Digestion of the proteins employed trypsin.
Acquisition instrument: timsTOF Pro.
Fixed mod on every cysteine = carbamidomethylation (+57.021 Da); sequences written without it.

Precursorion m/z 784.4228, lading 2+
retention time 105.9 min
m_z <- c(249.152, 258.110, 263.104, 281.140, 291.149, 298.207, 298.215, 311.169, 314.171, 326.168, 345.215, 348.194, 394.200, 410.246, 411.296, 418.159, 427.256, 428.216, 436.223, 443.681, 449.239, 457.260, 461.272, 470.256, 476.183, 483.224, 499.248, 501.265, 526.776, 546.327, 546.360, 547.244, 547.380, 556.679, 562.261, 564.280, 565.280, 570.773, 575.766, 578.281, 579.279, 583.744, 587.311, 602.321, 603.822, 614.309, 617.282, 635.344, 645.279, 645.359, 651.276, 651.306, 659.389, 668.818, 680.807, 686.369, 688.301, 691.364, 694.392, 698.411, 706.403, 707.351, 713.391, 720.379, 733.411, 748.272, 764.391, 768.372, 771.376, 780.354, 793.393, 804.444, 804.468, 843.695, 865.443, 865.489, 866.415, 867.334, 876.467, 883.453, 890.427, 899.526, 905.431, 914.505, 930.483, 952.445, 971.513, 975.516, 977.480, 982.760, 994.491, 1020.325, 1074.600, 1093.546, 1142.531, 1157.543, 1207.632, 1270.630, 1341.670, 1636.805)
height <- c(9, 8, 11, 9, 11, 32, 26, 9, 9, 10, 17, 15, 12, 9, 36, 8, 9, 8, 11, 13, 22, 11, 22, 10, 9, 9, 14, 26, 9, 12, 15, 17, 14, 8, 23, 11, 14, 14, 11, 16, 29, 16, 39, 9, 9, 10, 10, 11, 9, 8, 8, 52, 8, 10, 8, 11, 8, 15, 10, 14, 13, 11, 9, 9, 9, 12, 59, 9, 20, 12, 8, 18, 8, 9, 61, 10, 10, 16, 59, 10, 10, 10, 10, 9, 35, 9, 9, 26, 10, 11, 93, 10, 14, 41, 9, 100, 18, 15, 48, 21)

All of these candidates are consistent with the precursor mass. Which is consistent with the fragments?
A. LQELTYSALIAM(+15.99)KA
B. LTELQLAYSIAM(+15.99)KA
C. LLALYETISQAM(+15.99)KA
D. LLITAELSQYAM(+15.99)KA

Candidate C: LLALYETISQAM(+15.99)KA.

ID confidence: 0.99
Assignments:
* 436.22 = y(4)
* 564.28 = y(5)
* 651.31 = y(6)
* 764.39 = y(7)
* 865.44 = y(8)
* 994.49 = y(9)
* 1157.54 = y(10)
* 579.28 = y(10)^2
* 1270.63 = y(11)
* 1341.67 = y(12)
* 298.22 = b(3)
* 411.30 = b(4)
* 804.44 = b(7)
* 547.24 = y(5)-NH3
* 587.31 = y(6)-CH4SO
* 930.48 = y(9)-CH4SO
* 977.48 = y(9)-NH3
* 1093.55 = y(10)-CH4SO
* 570.77 = y(10)-NH3^2
* 899.53 = b(8)-H2O
* 461.27 = int LALY